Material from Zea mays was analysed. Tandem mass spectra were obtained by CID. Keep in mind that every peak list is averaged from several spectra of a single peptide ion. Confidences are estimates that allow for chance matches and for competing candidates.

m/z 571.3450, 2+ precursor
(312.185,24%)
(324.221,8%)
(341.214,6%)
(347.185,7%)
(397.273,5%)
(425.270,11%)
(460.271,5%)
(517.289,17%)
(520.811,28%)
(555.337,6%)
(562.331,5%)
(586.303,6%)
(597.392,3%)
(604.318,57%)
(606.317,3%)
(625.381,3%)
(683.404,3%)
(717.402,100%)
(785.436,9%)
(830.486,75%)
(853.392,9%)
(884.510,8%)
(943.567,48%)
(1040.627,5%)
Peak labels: 312.19 (b3) | 324.22 (internal-PLI) | 347.19 (y3) | 397.27 (a4) | 425.27 (b4) | 460.27 (y4) | 517.29 (y5) | 520.81 (y10^2+) | 562.33 (precursor-H2O^2+) | 586.30 (y6-H2O) | 597.39 (a6) | 604.32 (y6) | 625.38 (b6) | 717.40 (y7) | 830.49 (y8) | 943.57 (y9) | 1040.63 (y10)
Candidates, best first:
1) TPLIISGLAEK (99%)
Modifications: none
Formula: C52H92N12O16
Calculated mass: 1140.6754 Da
Intensity explained: 90%
Order taken from the database: A9-K11